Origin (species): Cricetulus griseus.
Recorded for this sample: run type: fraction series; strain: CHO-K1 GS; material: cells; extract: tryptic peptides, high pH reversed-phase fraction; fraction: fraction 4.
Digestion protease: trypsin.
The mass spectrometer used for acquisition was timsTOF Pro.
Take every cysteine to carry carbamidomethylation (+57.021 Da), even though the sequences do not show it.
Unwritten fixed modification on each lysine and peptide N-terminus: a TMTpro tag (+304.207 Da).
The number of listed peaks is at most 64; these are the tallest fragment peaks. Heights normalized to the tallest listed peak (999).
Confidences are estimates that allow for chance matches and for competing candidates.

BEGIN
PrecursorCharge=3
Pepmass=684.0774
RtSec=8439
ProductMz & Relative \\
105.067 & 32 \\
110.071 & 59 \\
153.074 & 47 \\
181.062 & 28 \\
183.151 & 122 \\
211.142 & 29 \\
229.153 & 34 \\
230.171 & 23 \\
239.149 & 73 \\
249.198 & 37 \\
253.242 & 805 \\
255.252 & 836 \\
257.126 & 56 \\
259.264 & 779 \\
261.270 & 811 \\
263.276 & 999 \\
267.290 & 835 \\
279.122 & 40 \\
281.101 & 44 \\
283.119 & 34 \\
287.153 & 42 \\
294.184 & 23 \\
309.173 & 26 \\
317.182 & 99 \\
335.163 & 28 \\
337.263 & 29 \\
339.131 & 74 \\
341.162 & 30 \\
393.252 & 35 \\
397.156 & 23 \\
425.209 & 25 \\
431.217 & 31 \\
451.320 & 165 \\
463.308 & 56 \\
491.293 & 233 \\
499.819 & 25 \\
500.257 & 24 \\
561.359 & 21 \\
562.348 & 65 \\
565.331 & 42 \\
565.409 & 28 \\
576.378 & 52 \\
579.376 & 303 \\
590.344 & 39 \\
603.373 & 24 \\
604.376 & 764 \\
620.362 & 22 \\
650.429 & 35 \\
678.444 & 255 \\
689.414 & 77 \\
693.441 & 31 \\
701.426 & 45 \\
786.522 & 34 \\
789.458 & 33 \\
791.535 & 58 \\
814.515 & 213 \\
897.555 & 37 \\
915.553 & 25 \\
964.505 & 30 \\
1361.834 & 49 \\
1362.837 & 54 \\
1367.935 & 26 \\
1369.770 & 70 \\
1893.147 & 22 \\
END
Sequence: WLPLTESQIVQK
P(correct): 99%
Lower-ranked matches: n/a
Modifications: only the fixed ones; Molecular formula: C83[13C]14H158N18[15N]4O25; Calculated monoisotopic mass: 2049.2120 Da; Explained intensity: 25%; Backbone bonds with an ion: 9 of 11; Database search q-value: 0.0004; Residues the ladder does not order: E6-Q8
Interpreted peaks: 451.320 (y1), 579.376 (y2), 678.444 (y3), 791.535 (y4), 491.293 (b1), 604.376 (b2), 701.426 (b3), 814.515 (b4), 915.553 (b5), 562.348 (y2-NH3), 897.555 (b5-H2O), 576.378 (a2), 786.522 (a4)